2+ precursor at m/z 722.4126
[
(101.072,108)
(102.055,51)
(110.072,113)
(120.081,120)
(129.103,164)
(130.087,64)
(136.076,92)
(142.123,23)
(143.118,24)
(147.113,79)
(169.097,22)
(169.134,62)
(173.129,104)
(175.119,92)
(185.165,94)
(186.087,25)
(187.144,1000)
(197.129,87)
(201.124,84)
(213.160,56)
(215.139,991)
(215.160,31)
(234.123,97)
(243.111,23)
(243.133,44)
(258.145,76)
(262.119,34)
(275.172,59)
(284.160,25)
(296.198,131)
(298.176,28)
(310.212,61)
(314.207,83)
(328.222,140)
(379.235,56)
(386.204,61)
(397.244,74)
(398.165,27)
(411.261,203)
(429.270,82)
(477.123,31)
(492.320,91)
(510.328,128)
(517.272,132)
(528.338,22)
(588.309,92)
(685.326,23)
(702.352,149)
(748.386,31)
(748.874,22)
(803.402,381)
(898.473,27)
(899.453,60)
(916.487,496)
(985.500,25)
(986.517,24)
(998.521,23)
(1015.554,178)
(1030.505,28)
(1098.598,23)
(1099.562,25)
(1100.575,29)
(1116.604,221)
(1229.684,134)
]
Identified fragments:
* 147.113 = y_1 +K
* 275.172 = y_2 +Q
* 517.272 = y_4 +NQ
* 588.309 = y_5 +A
* 702.352 = y_6 +N
* 803.402 = y_7 +T
* 916.487 = y_8 +L
* 1015.554 = y_9 +V
* 1116.604 = y_10 +T
* 1229.684 = y_11 +L
* 215.139 = b_2 +TI
* 328.222 = b_3 +L
* 429.270 = b_4 +T
* 528.338 = b_5 +V
* 129.103 = y_1-H2O
* 130.087 = y_1-NH3
* 258.145 = y_2-NH3
* 386.204 = y_3-NH3
* 685.326 = y_6-NH3
* 898.473 = y_8-H2O
* 899.453 = y_8-NH3
* 998.521 = y_9-NH3
* 1098.598 = y_10-H2O
* 1099.562 = y_10-NH3
* 197.129 = b_2-H2O
* 310.212 = b_3-H2O
* 411.261 = b_4-H2O
* 510.328 = b_5-H2O
* 187.144 = a_2
* 173.129 = internal TV-CO
* 185.165 = internal VL-CO
* 186.087 = internal NA
* 201.124 = internal TV
* 213.160 = internal VL
* 243.111 = internal NQ
* 296.198 = internal LTV-H2O
* 314.207 = internal LTV
* 101.072 = immonium Q
Assignment: TILTVLTNANQQK, probability 99%
Mods: none | Formula: C62H110N18O21 | Cleavages seen: 10 of 12 | Source protein: UspA domain protein (Pden_1849, A1B352) | Protein's organism: Paracoccus denitrificans | Order not fixed by the main ion series: T1-I2, N10-Q11

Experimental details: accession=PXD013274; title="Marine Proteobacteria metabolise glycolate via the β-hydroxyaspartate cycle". The sample was taken from Paracoccus denitrificans PD1222. Experimental condition: strain: PD1222; material: cells; time: mid-exponential phase; extract: SDS lysate, tryptic peptides (SP3). Enzyme: trypsin. MS/MS acquired on Q Exactive.